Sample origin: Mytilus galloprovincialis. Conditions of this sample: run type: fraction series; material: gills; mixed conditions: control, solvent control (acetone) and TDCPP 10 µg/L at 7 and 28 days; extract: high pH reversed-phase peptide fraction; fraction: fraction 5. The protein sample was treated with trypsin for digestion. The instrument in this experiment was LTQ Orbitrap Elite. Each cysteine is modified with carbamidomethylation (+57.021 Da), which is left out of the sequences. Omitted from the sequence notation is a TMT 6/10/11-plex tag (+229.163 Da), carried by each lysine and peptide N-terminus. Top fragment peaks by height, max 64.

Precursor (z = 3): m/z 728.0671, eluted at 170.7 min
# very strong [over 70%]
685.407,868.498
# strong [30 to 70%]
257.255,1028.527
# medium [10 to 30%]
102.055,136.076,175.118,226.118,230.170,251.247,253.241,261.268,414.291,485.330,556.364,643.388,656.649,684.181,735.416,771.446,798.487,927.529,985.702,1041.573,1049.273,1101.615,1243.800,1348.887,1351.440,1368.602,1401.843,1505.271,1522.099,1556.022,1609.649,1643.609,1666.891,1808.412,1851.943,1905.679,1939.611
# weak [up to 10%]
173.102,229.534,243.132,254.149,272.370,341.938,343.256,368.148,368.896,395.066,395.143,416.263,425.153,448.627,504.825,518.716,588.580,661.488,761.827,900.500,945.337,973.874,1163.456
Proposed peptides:
1) LAAAELENLCPQVINAAR (prob. 0.99)
Theoretical neutral mass: 2181.1779 Da; Backbone bonds with an ion: 13 of 17; Protein: Catenin alpha-like (AM593_08836, A0A3R5Q6V0); Order taken from the database: V13-A17
Labelled peaks: b5 at 685.407, y8 at 868.498, y9 at 1028.527, b6 at 798.487, y6 at 643.388, b4 at 556.364, b7 at 927.529, intact tag at 230.170, b8 at 1041.573, imm(E) at 102.055, b3 at 485.330, b2 at 414.291, y1 at 175.118, y7 at 771.446, b1 at 343.256